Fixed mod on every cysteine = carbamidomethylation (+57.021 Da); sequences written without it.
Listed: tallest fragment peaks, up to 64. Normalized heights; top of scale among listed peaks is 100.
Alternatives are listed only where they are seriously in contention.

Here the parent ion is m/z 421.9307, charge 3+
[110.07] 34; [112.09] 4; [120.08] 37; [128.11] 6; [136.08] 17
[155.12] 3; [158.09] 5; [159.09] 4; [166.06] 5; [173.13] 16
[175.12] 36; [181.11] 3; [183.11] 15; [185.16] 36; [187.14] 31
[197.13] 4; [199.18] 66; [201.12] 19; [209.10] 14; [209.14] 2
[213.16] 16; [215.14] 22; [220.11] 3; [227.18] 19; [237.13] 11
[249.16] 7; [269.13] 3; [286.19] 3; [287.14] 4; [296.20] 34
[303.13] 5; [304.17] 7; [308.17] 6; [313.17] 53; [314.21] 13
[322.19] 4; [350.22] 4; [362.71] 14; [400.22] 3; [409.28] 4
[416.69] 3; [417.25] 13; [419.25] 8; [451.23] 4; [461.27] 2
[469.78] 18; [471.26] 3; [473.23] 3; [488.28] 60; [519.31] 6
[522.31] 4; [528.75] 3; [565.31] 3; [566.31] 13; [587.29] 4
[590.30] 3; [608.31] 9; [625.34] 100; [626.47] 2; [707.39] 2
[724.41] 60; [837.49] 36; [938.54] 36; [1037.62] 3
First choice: ILVTLVHALER, 99%
PTMs: none | Precursor error: -0.6 ppm | Matched intensity: 86% | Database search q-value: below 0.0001 | Source protein: Acetyl-CoA acetyltransferase 2 (ACAT2, G1T671) | Protein positions: 362-372 | Protein's organism: Oryctolagus cuniculus | Order taken from the database: L9-E10
Interpreted peaks:
[110.07] 34 [imm H]; [112.09] 4 [imm R-NH3]; [120.08] 37 [?]; [128.11] 6 [?]; [136.08] 17 [?]
[155.12] 3 [?]; [158.09] 5 [y1-NH3]; [159.09] 4 [?]; [166.06] 5 [?]; [173.13] 16 [internal VT-CO]
[175.12] 36 [y1]; [181.11] 3 [internal HA-CO]; [183.11] 15 [internal VT-H2O]; [185.16] 36 [internal LV-CO]; [187.14] 31 [internal TL-CO]
[197.13] 4 [internal TL-H2O]; [199.18] 66 [a2]; [201.12] 19 [internal VT]; [209.10] 14 [internal HA]; [209.14] 2 [internal VH-CO]
[213.16] 16 [internal LV]; [215.14] 22 [internal TL]; [220.11] 3 [?]; [227.18] 19 [b2]; [237.13] 11 [internal VH]
[249.16] 7 [?]; [269.13] 3 [?]; [286.19] 3 [?]; [287.14] 4 [y2-NH3]; [296.20] 34 [internal LVT-H2O]
[303.13] 5 [?]; [304.17] 7 [y5-H2O²⁺]; [308.17] 6 [internal VHA]; [313.17] 53 [y5²⁺]; [314.21] 13 [internal LVT]
[322.19] 4 [internal HAL]; [350.22] 4 [internal LVH]; [362.71] 14 [y6²⁺]; [400.22] 3 [y3-NH3]; [409.28] 4 [b4-H2O]
[416.69] 3 [?]; [417.25] 13 [y3]; [419.25] 8 [y7²⁺]; [451.23] 4 [internal HALE]; [461.27] 2 [?]
[469.78] 18 [y8²⁺]; [471.26] 3 [y4-NH3]; [473.23] 3 [?]; [488.28] 60 [y4]; [519.31] 6 [y9²⁺]
[522.31] 4 [?]; [528.75] 3 [?]; [565.31] 3 [?]; [566.31] 13 [?]; [587.29] 4 [?]
[590.30] 3 [?]; [608.31] 9 [y5-NH3]; [625.34] 100 [y5]; [626.47] 2 [?]; [707.39] 2 [?]
[724.41] 60 [y6]; [837.49] 36 [y7]; [938.54] 36 [y8]; [1037.62] 3 [y9]

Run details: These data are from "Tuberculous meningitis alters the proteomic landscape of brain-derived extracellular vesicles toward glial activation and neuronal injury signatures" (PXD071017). Species: Oryctolagus cuniculus. Sample conditions: material: brain-derived extracellular vesicles. Proteolysis was carried out with trypsin. For these measurements the instrument was Orbitrap Exploris 240.